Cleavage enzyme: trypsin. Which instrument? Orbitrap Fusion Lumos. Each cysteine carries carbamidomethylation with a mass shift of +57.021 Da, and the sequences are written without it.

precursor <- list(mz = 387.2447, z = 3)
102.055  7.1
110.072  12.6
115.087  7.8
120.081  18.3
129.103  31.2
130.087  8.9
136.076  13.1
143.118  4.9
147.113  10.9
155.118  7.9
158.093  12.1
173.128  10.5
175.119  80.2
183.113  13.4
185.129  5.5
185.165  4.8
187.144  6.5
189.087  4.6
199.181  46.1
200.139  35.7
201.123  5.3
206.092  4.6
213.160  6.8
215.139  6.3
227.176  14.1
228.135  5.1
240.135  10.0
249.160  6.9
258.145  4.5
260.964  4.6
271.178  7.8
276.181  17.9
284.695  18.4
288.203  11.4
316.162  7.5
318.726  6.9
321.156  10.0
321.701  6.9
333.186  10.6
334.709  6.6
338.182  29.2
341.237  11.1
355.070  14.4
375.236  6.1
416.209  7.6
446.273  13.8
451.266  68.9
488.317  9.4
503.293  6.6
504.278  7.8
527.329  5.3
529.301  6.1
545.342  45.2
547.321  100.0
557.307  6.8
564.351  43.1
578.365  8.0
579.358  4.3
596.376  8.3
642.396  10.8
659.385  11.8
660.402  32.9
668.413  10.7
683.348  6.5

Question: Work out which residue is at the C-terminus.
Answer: R, that is, arginine.

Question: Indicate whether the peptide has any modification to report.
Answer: None to report.

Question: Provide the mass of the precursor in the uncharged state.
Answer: It comes to 1158.712 Da, via (m/z − 1.00728) × 3.

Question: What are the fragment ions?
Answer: y1 +R 175.119, y2 +Y 338.182, y3 +L 451.266, y4 +I 564.351, b2(2+) +KK 129.103, b5 +EPL 596.376, y1-NH3 158.093, y2-NH3 321.156, y4-NH3 547.321, y5-NH3 660.402, b5-H2O 578.365, internal LI-CO 199.181, internal LI 227.176, internal KE-H2O 240.135, internal KE 258.145, Imm-E 102.055, Imm-Y 136.076

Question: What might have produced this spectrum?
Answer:
1) KKEPLILYR [0.99]

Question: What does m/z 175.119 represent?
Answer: m/z 175.119 is labelled y1, which refers to the last residue (R), charge 1+.

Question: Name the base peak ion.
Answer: m/z 547.321 represents y4-NH3, namely the last 4 residues (ILYR), charge 1+ after loss of ammonia.

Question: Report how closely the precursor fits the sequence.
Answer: We calculate m/z 387.2448, so the error is -0.2 ppm.

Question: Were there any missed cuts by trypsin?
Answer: The enzyme failed to cut after K1 and K2, giving a count of 2.